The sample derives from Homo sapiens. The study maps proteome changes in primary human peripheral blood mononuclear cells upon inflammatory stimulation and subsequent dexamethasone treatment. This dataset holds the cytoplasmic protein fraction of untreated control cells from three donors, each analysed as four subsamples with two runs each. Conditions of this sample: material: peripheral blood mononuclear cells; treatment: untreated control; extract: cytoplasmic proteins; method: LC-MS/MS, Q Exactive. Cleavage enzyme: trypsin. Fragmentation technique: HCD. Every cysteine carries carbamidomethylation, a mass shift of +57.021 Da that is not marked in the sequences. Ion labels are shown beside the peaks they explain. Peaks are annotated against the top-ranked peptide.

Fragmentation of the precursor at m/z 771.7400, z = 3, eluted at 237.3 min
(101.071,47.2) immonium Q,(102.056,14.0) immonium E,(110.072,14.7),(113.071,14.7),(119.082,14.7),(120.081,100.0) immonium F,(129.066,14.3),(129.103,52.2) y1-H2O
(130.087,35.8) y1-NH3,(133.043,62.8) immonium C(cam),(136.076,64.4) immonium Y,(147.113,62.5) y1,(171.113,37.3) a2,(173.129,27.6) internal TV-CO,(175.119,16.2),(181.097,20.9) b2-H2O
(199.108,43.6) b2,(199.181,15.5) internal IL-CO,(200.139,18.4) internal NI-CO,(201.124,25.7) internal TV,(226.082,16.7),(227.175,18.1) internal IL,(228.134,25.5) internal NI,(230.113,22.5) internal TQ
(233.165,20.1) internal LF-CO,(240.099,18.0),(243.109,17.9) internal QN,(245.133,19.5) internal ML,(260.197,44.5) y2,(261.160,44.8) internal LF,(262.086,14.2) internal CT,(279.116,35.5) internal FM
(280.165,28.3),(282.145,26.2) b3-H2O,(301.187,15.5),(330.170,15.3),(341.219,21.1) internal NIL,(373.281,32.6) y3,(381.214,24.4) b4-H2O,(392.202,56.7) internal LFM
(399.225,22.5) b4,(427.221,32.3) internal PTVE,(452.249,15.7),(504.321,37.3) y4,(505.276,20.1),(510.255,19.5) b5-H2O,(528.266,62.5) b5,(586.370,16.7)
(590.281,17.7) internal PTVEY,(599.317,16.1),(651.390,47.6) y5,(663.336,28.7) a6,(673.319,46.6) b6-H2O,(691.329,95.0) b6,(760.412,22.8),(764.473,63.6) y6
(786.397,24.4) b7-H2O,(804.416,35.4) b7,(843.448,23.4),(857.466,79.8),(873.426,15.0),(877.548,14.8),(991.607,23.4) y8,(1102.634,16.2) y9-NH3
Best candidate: TPTVEYICTQQNILFMLLK with an M+1 precursor [good]
Mods: only the fixed ones
Molecular formula: C105H170N24O30S2
Calculated monoisotopic mass: 2311.1956 Da
Matched intensity: 81%
Bonds covered: 12 of 18
Protein: Calcium-binding protein 39 (CAB39, Q9Y376)
Location: 114-132
Protein's organism: Homo sapiens
Residues whose order the peaks leave open: T1-P2, T3-V4, C8-Q11, N12-I13